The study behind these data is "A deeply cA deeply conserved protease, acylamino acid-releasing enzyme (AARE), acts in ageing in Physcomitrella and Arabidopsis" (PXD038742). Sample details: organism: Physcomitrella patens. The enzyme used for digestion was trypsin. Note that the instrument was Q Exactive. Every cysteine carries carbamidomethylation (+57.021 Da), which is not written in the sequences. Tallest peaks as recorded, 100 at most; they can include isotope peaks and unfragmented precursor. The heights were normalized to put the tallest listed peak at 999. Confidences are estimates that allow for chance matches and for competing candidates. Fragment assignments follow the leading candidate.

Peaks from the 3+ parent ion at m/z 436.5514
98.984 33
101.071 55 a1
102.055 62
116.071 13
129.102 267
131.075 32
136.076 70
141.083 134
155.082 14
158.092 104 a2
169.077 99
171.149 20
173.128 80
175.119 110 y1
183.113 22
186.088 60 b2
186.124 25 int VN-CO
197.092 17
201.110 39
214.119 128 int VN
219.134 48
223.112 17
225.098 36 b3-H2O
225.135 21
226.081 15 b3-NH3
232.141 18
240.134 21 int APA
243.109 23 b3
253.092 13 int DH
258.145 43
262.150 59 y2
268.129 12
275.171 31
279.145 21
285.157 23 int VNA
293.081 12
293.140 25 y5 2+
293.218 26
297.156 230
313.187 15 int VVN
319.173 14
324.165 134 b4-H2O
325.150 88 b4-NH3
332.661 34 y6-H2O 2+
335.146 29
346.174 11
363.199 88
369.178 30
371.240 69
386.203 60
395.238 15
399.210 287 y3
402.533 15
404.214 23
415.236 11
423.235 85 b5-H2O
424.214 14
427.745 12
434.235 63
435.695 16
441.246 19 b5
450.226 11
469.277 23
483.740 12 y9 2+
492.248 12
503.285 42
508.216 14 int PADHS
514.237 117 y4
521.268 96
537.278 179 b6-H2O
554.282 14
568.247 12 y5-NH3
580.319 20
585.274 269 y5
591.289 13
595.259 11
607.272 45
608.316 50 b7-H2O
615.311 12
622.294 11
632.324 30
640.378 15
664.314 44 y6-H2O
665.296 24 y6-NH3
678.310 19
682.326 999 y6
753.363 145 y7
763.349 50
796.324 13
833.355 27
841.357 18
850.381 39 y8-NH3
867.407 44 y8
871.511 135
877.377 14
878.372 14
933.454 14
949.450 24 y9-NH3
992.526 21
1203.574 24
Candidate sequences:
1. QGGVVNAPADHSR	99%
Elemental formula: C53H86N20O19; Monoisotopic mass: 1306.6378 Da; Bonds covered: 11 of 12; Source protein: TPX2 C-terminal domain-containing protein (PHYPA_027792, A0A2K1IIK0); Neutral mass: 1306.632 Da
Likely co-fragmented peptide: KAYEDAEVEQK [z=3] - y2 275.171, y3 404.214, b4 492.248, y4 503.285, b5 607.272, y5 632.324, b6 678.310